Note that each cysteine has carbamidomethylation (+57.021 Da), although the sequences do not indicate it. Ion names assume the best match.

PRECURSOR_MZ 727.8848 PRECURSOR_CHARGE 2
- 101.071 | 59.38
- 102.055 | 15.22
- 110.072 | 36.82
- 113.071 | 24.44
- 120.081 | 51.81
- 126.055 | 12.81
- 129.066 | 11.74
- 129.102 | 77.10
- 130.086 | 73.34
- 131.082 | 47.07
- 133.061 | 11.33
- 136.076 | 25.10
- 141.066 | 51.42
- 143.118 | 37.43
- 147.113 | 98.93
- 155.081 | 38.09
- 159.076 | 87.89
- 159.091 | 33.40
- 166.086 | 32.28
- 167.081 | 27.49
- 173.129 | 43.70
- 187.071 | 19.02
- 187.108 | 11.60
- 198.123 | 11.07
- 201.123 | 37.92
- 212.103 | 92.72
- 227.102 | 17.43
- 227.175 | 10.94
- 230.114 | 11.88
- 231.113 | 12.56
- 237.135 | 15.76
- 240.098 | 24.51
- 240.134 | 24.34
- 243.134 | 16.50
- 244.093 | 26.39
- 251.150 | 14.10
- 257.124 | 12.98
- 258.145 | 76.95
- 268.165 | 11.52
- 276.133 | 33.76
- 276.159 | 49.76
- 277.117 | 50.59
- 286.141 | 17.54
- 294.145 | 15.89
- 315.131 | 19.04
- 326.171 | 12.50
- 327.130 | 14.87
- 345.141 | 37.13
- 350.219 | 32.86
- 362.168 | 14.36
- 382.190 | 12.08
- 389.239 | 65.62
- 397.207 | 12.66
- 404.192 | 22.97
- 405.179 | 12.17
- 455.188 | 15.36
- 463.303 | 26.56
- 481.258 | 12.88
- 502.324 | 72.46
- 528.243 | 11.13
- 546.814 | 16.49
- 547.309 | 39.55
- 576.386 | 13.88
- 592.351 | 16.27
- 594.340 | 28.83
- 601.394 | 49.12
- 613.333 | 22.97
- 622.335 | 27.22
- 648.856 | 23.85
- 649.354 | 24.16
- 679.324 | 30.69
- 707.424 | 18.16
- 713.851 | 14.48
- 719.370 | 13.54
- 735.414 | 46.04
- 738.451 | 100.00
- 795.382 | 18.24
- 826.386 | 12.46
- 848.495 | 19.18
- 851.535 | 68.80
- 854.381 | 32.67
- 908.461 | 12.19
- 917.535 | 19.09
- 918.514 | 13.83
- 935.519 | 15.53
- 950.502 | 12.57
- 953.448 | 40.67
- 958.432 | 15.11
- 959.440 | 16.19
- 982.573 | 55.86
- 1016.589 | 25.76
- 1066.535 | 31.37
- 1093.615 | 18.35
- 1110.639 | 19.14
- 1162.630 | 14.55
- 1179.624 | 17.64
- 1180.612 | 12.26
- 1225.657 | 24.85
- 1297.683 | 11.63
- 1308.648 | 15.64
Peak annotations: 147.113 y1+, 276.159 y2+, 389.239 y3+, 502.324 y4+, 601.394 y5+, 738.451 y6+, 851.535 y7+, 982.573 y8+, 1110.639 y9+, 1225.657 y10+, 613.333 y10++, 648.856 y11++, 159.076 b2+, 230.114 b3+, 345.141 b4+, 854.381 b8+, 953.448 b9+, 1066.535 b10+, 1179.624 b11+, 1308.648 b12+, 129.102 y1-H2O+, 130.086 y1-NH3+, 258.145 y2-H2O+, 1093.615 y9-NH3+, 546.814 y9-H2O++, 547.309 y9-NH3++, 141.066 b2-H2O+, 212.103 b3-H2O+, 327.130 b4-H2O+, 455.188 b5-H2O+, 131.082 a2+, 826.386 a8+, 719.370 p-NH3++, 187.071 internal-AD, 227.175 internal-LL, 237.135 internal-HV, 243.134 internal-LE, 244.093 internal-DQ, 251.150 internal-LH, 315.131 internal-ADQ, 350.219 internal-LHV, 382.190 internal-MLH, 463.303 internal-LHVL, 481.258 internal-MLHV, 101.071 imm(Q), 102.055 imm(E), 110.072 imm(H), 649.354 y11++ M+1
Putative peptide: GTADQMLHVLLEK
Match probability: 0.99
Elemental formula: C63H107N17O20S
Error: -3.3 ppm
Intensity explained: 62%
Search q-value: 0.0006
Stretches of unproven order: G1-T2

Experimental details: Proteolysis was carried out with trypsin. Instrument used: Q Exactive. Fragmentation used: HCD.